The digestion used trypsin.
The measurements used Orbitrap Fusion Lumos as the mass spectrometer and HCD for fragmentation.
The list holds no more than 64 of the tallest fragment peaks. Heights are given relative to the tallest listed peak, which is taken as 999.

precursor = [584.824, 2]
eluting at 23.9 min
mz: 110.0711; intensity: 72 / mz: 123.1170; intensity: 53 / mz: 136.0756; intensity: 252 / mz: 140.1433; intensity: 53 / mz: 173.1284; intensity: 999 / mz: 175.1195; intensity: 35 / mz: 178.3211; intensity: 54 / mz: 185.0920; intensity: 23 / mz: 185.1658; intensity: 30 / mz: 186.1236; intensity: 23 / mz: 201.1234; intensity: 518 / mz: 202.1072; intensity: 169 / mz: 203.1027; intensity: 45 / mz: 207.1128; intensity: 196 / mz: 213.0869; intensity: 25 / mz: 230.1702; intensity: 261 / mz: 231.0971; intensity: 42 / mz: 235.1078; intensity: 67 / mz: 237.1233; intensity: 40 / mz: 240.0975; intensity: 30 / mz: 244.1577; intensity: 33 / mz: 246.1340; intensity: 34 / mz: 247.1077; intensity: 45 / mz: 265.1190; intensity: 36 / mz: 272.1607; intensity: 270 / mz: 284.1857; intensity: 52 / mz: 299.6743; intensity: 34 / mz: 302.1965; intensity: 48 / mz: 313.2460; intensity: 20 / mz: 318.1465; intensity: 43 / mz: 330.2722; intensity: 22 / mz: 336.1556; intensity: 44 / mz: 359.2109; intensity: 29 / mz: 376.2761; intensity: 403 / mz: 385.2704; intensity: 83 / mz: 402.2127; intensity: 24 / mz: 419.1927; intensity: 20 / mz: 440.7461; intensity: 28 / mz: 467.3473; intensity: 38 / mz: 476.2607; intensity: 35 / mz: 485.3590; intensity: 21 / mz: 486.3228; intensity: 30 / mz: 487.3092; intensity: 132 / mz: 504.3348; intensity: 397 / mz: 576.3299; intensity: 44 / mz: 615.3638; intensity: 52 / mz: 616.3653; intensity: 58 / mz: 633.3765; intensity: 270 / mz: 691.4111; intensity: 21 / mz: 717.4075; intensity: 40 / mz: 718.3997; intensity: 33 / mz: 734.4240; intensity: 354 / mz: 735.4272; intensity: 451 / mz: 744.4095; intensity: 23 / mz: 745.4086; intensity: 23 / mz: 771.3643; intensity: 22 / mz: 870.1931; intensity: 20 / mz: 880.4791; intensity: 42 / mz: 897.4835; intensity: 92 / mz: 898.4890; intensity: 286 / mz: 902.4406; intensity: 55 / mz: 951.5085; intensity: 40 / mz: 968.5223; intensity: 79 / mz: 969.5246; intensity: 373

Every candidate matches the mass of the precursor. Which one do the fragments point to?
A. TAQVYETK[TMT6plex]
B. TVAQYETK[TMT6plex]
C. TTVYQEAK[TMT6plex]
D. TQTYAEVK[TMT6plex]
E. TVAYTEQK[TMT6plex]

Answer: E (TVAYTEQK[TMT6plex]). The b and y ion matches total 1 for A, 5 for B, 2 for C, 1 for D and 8 for E.

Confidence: 99%
Peak identities:
Y immonium: 136.0756
a2: 173.1284
b2: 201.1234
internal-TE-CO: 203.1027
internal-AY-CO: 207.1128
internal-TE-H2O: 213.0869
tag ion: 230.1702
internal-TE: 231.0971
internal-AY: 235.1078
internal-YT-CO: 237.1233
internal-YT-H2O: 247.1077
internal-YT: 265.1190
b3: 272.1607
internal-AYT-H2O: 318.1465
internal-AYT: 336.1556
y1: 376.2761
y2-H2O: 486.3228
y2-NH3: 487.3092
y2: 504.3348
y3-H2O: 615.3638
y3: 633.3765
y4: 734.4240
y5: 897.4835
y6: 968.5223